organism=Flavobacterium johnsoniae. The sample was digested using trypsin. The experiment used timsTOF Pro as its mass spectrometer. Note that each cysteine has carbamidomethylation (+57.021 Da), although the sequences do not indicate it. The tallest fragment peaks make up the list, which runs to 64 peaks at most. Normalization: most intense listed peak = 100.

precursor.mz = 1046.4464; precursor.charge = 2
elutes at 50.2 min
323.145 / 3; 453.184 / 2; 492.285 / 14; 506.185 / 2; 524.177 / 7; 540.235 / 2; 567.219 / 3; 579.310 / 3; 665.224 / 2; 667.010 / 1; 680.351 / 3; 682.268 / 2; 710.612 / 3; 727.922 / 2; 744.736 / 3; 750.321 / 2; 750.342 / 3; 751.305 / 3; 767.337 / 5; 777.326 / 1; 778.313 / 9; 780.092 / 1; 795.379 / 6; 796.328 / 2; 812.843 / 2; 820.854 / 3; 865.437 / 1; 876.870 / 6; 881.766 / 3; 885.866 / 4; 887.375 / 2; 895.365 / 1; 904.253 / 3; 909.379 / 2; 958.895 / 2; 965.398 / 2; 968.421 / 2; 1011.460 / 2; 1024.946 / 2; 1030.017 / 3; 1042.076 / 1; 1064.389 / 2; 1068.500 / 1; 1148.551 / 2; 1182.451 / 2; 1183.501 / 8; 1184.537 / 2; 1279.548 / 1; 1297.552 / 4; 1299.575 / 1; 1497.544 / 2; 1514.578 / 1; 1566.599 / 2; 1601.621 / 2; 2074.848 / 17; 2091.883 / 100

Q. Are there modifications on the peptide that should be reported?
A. Yes, it has deamidation on N9.

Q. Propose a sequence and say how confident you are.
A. SAYMNDLNN[Deamidated]GTDDTSPTFK
Chance of being right: 90%
Other contenders: none in contention

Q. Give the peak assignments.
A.
ion	m/z
y4	492.285
b7-NH3	778.313
y11	1183.501
int YMND	524.177
y7	795.379
y16-H2O^2	876.870
y16^2	885.866
y12	1297.552
y5	579.310
y6	680.351
b5	567.219
y17-NH3^2	958.895
b8	909.379
b6-NH3	665.224
b4	453.184
b10-NH3	1064.389
y9	1011.460
b11	1182.451
b7-H2O	777.326
y12-H2O	1279.548
y10	1068.500